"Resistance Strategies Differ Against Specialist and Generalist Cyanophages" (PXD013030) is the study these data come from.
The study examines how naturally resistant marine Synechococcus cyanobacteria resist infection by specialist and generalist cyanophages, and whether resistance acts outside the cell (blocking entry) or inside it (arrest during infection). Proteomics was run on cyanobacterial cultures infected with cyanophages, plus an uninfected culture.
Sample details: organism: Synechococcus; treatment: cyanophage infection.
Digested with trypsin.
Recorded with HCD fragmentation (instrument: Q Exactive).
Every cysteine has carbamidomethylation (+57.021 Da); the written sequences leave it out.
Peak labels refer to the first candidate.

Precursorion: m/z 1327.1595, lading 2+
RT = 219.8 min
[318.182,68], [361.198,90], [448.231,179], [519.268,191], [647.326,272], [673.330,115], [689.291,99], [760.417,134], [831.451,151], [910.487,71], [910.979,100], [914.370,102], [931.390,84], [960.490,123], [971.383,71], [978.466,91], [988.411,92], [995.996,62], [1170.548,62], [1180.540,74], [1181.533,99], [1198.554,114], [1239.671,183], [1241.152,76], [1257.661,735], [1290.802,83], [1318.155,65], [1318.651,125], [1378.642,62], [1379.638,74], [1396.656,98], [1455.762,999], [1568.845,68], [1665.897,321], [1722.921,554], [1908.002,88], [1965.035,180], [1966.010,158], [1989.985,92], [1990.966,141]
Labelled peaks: 361.198 -> y2, 448.231 -> y3, 519.268 -> y4, 647.326 -> y5, 760.417 -> y6, 831.451 -> y7, 960.490 -> y8, 1257.661 -> y11, 1455.762 -> y13, 1568.845 -> y14, 1665.897 -> y15, 1722.921 -> y16, 1908.002 -> y18, 1965.035 -> y19, 689.291 -> b5, 931.390 -> b8, 988.411 -> b9, 1198.554 -> b11, 1396.656 -> b13, 914.370 -> b8-NH3, 971.383 -> b9-NH3, 1180.540 -> b11-H2O, 1181.533 -> b11-NH3, 1378.642 -> b13-H2O, 1379.638 -> b13-NH3, 1318.155 -> precursor-H2O²⁺, 1318.651 -> precursor-NH3²⁺
Match: TYFNYGGQGPLPTPSLEAIQASWR
Estimated probability: 0.99
Could also be: none close
Elemental formula: C122H177N31O36
Error: +2.7 ppm
Explained intensity: 80%
Bond coverage: 14 of 23
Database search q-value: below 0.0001